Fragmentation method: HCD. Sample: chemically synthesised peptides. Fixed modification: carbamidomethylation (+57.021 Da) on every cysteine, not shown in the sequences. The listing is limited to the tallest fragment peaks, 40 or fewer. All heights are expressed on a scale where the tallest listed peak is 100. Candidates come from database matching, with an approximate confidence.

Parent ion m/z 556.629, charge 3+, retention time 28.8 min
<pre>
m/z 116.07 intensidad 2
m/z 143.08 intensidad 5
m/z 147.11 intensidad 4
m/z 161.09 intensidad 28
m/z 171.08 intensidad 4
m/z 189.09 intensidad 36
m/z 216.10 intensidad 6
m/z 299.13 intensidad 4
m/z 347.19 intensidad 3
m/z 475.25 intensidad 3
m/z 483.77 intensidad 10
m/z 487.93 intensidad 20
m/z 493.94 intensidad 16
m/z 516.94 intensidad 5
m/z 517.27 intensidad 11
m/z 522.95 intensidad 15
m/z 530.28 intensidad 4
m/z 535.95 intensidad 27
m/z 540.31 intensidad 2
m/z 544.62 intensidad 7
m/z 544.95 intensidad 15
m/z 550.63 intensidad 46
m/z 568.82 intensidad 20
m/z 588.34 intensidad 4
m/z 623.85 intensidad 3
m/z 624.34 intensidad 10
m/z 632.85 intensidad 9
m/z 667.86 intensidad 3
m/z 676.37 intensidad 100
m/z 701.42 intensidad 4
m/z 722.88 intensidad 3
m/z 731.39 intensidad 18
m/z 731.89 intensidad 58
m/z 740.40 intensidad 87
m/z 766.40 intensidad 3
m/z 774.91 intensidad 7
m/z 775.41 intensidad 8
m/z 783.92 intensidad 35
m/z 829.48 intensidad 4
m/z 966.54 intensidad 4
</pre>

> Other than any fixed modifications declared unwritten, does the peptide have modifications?
None.

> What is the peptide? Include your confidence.
#1 TSQSQGIHQLLQAEK | confident, 99%

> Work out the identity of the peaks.
147.11 -> y1, 161.09 -> a2, 171.08 -> b2-H2O, 189.09 -> b2, 216.10 -> int. SQ, 299.13 -> b3-H2O, 347.19 -> y3, 475.25 -> y4, 483.77 -> y8++, 493.94 -> y13+++, 522.95 -> y14+++, 540.31 -> y9++, 550.63 -> parent-H2O+++, 568.82 -> y10++, 588.34 -> y5, 623.85 -> y11-H2O++, 624.34 -> y11-NH3++, 632.85 -> y11++, 667.86 -> y12-NH3++, 676.37 -> y12++, 701.42 -> y6, 731.39 -> y13-H2O++, 731.89 -> y13-NH3++, 740.40 -> y13++, 774.91 -> y14-H2O++, 775.41 -> y14-NH3++, 783.92 -> y14++, 829.48 -> y7, 966.54 -> y8